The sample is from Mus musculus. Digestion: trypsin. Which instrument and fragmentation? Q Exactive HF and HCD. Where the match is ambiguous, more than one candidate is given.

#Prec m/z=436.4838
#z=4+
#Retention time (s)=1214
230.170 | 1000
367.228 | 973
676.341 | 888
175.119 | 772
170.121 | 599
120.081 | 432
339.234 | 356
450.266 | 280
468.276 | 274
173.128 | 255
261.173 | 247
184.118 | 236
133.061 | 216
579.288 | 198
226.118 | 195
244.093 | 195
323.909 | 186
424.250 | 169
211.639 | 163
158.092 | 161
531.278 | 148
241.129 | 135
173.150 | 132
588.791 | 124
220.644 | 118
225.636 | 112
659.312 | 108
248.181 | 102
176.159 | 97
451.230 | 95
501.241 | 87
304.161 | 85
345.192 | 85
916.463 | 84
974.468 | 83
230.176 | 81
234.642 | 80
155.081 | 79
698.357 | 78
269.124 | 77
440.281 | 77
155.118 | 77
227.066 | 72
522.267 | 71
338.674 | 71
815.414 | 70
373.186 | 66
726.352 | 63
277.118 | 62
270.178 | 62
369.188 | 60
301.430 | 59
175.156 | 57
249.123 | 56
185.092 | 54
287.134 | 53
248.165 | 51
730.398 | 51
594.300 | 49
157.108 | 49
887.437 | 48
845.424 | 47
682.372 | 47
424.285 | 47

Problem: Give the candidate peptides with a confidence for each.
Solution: (tmt)-HTVDQTRPGAFER (very strong)

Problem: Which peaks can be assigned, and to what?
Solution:
120.081,imm F
155.081,internal PG
157.108,y(1)-H2O
158.092,y(1)-NH3
175.119,y(1)
184.118,b(1)^2
225.636,b(2)-H2O^2
226.118,y(3)^2
230.170,cleaved tag
234.642,b(2)^2
244.093,internal DQ
249.123,internal FE-CO
277.118,internal FE
287.134,y(2)-NH3
304.161,y(2)
338.674,y(6)^2
339.234,a(1)
367.228,b(1)
373.186,internal PGAF
440.281,a(2)
450.266,b(2)-H2O
451.230,y(3)
468.276,b(2)
501.241,internal DQTR
522.267,y(4)
531.278,y(9)^2
579.288,y(5)
588.791,y(10)^2
659.312,y(6)-NH3
676.341,y(6)
682.372,b(4)
815.414,y(7)-NH3
916.463,y(8)-NH3

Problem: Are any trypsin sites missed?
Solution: No missed cleavages.

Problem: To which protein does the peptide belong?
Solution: Prolow-density lipoprotein receptor-related protein 1 (Lrp1, Q91ZX7), residues 2311 to 2323.

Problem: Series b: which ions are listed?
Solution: b1, b2 and b4.

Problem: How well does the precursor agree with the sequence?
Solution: The error is -0.1 ppm relative to the theoretical m/z of 436.4838.